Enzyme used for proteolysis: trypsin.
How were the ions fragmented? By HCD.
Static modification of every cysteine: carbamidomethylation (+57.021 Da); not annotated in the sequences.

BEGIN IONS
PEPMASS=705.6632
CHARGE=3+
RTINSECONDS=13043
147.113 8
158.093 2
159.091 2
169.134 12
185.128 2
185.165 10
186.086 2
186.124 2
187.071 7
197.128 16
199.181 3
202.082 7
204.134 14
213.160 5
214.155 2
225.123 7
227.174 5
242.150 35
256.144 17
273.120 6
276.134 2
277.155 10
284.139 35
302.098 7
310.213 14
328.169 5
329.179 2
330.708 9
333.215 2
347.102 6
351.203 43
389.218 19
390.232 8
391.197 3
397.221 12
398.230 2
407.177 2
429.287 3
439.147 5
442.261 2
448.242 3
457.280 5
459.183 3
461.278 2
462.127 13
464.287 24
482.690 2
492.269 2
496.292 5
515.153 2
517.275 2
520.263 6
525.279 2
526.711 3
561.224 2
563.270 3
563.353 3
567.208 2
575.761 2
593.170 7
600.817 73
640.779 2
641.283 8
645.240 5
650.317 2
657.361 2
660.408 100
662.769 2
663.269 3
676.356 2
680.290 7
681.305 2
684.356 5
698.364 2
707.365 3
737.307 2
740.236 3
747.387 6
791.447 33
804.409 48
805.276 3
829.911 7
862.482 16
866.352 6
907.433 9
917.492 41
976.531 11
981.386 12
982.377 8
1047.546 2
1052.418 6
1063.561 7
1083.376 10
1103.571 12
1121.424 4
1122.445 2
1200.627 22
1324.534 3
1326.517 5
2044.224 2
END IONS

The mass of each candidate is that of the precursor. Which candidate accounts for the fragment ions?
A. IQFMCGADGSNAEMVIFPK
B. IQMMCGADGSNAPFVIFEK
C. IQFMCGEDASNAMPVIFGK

Option C: IQFMCGEDASNAMPVIFGK. Count the b and y ions that match: 6 for A, 2 for B and 20 for C.

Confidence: 0.99
Explained peaks: 147.113: y(1); 158.093: internal NA-CO; 169.134: internal PV-CO; 185.165: internal VI-CO; 186.086: internal NA; 186.124: y(2)-H2O; 187.071: internal GE; 197.128: internal PV; 202.082: internal SN; 204.134: y(2); 213.160: internal VI; 214.155: a(2); 225.123: b(2)-NH3; 242.150: b(2); 273.120: internal ASN; 276.134: internal QF; 302.098: internal GED; 310.213: internal PVI; 328.169: internal MPV; 330.708: y(6)²⁺; 347.102: internal CGE; 351.203: y(3); 389.218: b(3); 407.177: internal QFM; 439.147: internal FMC; 457.280: internal PVIF; 462.127: internal CGED; 464.287: y(4); 520.263: b(4); 563.353: y(5); 567.208: internal QFMC; 660.408: y(6); 663.269: b(5)-NH3; 680.290: b(5); 737.307: b(6); 791.447: y(7); 862.482: y(8); 866.352: b(7); 976.531: y(9); 981.386: b(8); 1052.418: b(9); 1063.561: y(10); 1324.534: b(12)